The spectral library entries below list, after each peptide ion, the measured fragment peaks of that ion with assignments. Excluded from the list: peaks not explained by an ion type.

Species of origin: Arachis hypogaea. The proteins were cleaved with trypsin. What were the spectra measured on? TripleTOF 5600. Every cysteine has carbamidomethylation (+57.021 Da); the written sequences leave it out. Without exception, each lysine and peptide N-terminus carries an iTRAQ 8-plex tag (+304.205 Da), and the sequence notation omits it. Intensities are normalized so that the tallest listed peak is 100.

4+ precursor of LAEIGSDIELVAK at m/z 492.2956
[
260.086 , 21 int GSD
305.216 , 21 whole tag
390.296 , 16 a1+
418.304 , 42 b1+
451.319 , 96 y1+
489.329 , 91 b2+
522.356 , 100 y2+
590.375 , 24 a3+
618.368 , 100 b3+
621.433 , 28 y3+
731.454 , 19 b4+
734.516 , 17 y4+
875.525 , 8 b6+
972.531 , 8 b7-H2O+
976.622 , 5 y6+
990.542 , 43 b7+
]
Match probability: 0.99

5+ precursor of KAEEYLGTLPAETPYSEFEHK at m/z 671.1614
[
110.070 , 26 immonium H
136.074 , 86 immonium Y
298.141 , 21 int PAE
305.210 , 40 whole tag
348.154 , 9 int PYS
451.314 , 55 y1+
469.292 , 21 b3++
588.375 , 12 y2+
691.407 , 8 b7-H2O++
700.395 , 19 b7++
737.503 , 26 b1+
808.546 , 18 b2+
864.485 , 12 y4+
909.594 , 8 a3+
1066.630 , 100 b4+
1229.693 , 61 b5+
1342.770 , 21 b6+
1482.829 , 47 b8-H2O+
1500.848 , 9 b8+
]
Match probability: 0.99